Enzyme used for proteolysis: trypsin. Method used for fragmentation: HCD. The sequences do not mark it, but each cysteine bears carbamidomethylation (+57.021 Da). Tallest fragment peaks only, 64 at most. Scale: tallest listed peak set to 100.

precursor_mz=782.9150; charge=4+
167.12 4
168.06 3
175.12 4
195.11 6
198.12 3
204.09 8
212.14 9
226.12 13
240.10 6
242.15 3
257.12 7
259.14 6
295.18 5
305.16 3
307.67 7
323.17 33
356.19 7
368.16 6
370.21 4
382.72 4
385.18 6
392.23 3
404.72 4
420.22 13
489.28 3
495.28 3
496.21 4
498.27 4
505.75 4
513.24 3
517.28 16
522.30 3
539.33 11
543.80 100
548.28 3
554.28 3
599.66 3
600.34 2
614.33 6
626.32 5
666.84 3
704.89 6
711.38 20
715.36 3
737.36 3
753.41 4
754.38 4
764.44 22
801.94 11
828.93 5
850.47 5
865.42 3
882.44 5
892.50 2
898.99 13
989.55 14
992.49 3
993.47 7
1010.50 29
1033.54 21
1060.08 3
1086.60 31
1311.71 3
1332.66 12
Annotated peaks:
int. PP-CO: 167.12
y1: 175.12
int. PP: 195.11
int. QP-CO: 198.12
int. QP: 226.12
b2: 242.15
int. QQ: 257.12
int. QPP: 323.17
b3: 370.21
y7 2+: 382.72
int. QQQ: 385.18
int. PPQP: 420.22
y9 2+: 495.28
b4: 498.27
int. QQQQ: 513.24
int. PPQPP: 517.28
y5-NH3: 522.30
y5: 539.33
y10 2+: 543.80
int. PQPPQ: 548.28
int. PPQPPP: 614.33
b5: 626.32
y13 2+: 704.89
b6-NH3: 737.36
y14 2+: 753.41
b6: 754.38
y7: 764.44
y15 2+: 801.94
y16 2+: 850.47
b7-NH3: 865.42
b7: 882.44
y8: 892.50
y17 2+: 898.99
y9: 989.55
b8-H2O: 992.49
b8-NH3: 993.47
b8: 1010.50
y20 2+: 1060.08
y10: 1086.60
y12: 1311.71
b11: 1332.66
ID: LQQQQQQQPPQPPPPPPQPPQPQPGPLR
Reliability: 99%
Share of listed intensity explained: 76% | Backbone bonds with an ion: 19 of 27 | Order not shown by the fragments: L1-Q2, P9-Q11, P17-Q18, P22-Q23, P24-L27